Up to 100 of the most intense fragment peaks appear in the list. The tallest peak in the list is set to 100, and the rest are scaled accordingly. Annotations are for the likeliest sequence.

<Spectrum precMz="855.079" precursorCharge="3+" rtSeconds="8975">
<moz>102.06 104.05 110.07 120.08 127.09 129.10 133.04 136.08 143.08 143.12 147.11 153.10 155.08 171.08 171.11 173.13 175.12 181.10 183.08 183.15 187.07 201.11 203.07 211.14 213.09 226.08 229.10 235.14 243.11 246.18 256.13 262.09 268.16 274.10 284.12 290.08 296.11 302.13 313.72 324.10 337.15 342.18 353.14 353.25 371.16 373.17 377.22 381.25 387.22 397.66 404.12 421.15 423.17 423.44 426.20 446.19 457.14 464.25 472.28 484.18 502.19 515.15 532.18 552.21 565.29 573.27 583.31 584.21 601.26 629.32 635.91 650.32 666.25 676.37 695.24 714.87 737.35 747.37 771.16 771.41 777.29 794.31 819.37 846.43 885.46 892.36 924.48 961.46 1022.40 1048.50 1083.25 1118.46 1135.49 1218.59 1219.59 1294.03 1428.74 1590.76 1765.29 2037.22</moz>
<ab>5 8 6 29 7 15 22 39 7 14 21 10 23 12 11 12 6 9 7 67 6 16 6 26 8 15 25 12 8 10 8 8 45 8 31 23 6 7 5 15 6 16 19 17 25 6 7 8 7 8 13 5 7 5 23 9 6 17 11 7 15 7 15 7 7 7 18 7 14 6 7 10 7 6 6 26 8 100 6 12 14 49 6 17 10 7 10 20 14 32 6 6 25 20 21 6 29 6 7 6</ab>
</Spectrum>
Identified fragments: 147.11 -> y1, 246.18 -> y2, 377.22 -> y3, 464.25 -> y4, 650.32 -> y6, 747.37 -> y7, 846.43 -> y8, 961.46 -> y9, 1048.50 -> y10, 1218.59 -> y12, 1428.74 -> y14, 714.87 -> y14++, 771.41 -> y15++, 885.46 -> y17++, 423.17 -> b3, 552.21 -> b4, 666.25 -> b5, 794.31 -> b6, 1022.40 -> b8, 1135.49 -> b9, 129.10 -> y1-H2O, 777.29 -> b6-NH3, 1118.46 -> b9-NH3, 235.14 -> a2, 268.16 -> internal PIG, 274.10 -> internal GES, 284.12 -> internal PGE, 302.13 -> internal SDV, 342.18 -> internal PML, 371.16 -> internal PGES, 373.17 -> internal GLSD, 381.25 -> internal LPIG, 404.12 -> internal C[+57.0215]EN, 502.19 -> internal PGESM, 532.18 -> internal C[+57.0215]ENQ, 583.31 -> internal PIGLSD, 601.26 -> internal PGESMV, 102.06 -> imm(E), 104.05 -> imm(M), 133.04 -> imm(C(cam)), 136.08 -> imm(Y), 1219.59 -> y12 isotope
Interpretation: VYC[+57.0215]ENQPMLPIGLSDVPGESMVK
Assignment confidence: very high
Modified residues: carbamidomethylation on C3; Molecular formula: C111H179N27O36S3; Monoisotopic mass: 2562.2168 Da; Explained intensity: 56%; Neutral mass: 2562.215 Da

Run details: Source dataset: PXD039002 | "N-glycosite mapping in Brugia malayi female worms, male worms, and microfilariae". Source organism: Brugia malayi. Experimental condition: material: whole worms; time: adult male; treatment: PNGase F deglycosylation in 18O water; extract: total tryptic peptides (no enrichment). Proteins were proteolysed with trypsin. The spectra were recorded on Q Exactive.